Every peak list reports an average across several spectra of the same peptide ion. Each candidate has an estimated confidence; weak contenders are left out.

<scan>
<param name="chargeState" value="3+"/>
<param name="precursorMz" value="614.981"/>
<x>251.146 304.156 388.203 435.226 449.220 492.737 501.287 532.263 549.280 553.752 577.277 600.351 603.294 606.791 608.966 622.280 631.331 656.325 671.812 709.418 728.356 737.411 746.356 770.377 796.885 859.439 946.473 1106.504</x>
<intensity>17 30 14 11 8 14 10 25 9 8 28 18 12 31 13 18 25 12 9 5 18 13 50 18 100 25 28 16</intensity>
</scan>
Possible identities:
1. LHHIVHC(cam)SLDVIDER	99%
PTMs: carbamidomethylation on C7; Calculated monoisotopic mass: 1841.9207 Da; Bonds covered: 12 of 14; Residues whose order the peaks leave open: I12-D13, E14-R15
Fragment assignments:
y2: 304.156
y4: 532.263
y5: 631.331
y6: 746.356
y7: 859.439
y8: 946.473
y9: 1106.504
y9²⁺: 553.752
y10²⁺: 622.280
y11²⁺: 671.812
y12²⁺: 728.356
y13²⁺: 796.885
y14³⁺: 577.277
b2: 251.146
b3: 388.203
b4: 501.287
b5: 600.351
b6: 737.411
b7²⁺: 449.220
b8²⁺: 492.737
b9²⁺: 549.280
b10²⁺: 606.791
b11²⁺: 656.325
b13²⁺: 770.377
a6: 709.418
parent-H2O³⁺: 608.966

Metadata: The biological material was derived from Zea mays. Fragmented using CID.